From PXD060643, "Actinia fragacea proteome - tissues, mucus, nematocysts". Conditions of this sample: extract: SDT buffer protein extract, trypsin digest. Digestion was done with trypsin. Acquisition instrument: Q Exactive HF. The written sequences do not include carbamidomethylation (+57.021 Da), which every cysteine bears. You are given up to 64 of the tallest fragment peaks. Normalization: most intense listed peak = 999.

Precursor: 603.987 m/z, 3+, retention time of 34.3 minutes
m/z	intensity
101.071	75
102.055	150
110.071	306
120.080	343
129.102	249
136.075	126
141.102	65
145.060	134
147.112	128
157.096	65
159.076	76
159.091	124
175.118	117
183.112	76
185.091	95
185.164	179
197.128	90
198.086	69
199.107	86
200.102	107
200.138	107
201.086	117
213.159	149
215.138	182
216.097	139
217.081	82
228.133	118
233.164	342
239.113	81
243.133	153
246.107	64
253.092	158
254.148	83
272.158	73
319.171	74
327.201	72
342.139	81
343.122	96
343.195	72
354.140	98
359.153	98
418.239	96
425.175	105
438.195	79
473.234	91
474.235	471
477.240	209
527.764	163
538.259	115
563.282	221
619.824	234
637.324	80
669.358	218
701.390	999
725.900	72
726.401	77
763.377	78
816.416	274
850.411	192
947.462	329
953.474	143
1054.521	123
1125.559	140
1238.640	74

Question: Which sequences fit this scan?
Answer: SGTNLVIATHDPSVVGSR 99%

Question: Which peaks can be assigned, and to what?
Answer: imm(H) = 110.071; int(VG-CO) = 129.102; b2+ = 145.060; int(VG) = 157.096; int(GT) = 159.076; y1+ = 175.118; int(PS) = 185.091; int(LV-CO) = 185.164; int(TN-H2O) = 198.086; int(NL-CO) = 200.138; int(LV) = 213.159; int(TN) = 216.097; int(NL) = 228.133; int(TH) = 239.113; b3+ = 246.107; int(HD) = 253.092; y3+ = 319.171; int(NLV) = 327.201; b4-H2O+ = 342.139; b4-NH3+ = 343.122; int(SVVG) = 343.195; int(THD) = 354.140; y4+ = 418.239; int(ATHD) = 425.175; b5+ = 473.234; y9++ = 477.240; y10++ = 527.764; y11++ = 563.282; y12++ = 619.824; y13++ = 669.358; y7+ = 701.390; y14++ = 725.900; y14++ isotope = 726.401; y8+ = 816.416; y9+ = 953.474; y10+ = 1054.521; y11+ = 1125.559; y12+ = 1238.640

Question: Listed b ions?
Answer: b2, b3 and b5.